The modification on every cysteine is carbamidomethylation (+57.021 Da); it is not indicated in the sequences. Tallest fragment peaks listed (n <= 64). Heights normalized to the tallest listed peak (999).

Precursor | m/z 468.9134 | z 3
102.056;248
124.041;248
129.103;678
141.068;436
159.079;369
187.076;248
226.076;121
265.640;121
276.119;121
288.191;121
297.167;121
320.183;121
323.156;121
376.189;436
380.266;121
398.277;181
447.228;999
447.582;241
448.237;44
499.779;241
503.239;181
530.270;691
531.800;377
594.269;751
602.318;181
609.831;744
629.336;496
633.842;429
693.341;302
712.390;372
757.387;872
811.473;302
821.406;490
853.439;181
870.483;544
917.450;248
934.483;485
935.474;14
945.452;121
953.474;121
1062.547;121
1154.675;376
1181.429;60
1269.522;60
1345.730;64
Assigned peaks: 102.056 is E immonium, 159.079 is a2+, 376.189 is y3+, 398.277 is int. GVKL, 447.228 is y4+, 447.582 is p-CH4SO+++, 530.270 is y5-CH4SO+, 531.800 is y9++, 594.269 is y5+, 609.831 is y11++, 629.336 is y6-CH4SO+, 693.341 is y6+, 712.390 is b7+, 811.473 is b8+, 821.406 is y7+, 870.483 is y8-CH4SO+, 917.450 is y8-NH3+, 934.483 is y8+, 1154.675 is y11-CH4SO+
Possible identities:
- GEGVKLQVM(ox)ANSR: 99%
Explained intensity: 62%
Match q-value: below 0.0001
Observed mass: 1403.718 Da
Stretches of unproven order: G1-E2, G3-V4, N11-R13

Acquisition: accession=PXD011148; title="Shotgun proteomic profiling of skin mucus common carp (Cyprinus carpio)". This one is from Cyprinus carpio. The study examines how common carp skin mucus proteins change after exposure to the ciliate parasite Ichthyophthirius multifiliis. Fish were exposed by cohabitation with naturally infected gourami, and their skin mucus was sampled at 1 and 9 days post-exposure, alongside non-exposed controls (3 fish per group). Sample conditions: material: skin mucus; treatment: non-exposed control; group: non-exposed control. Enzymatic digestion was performed using trypsin. Instrument | TripleTOF 5600.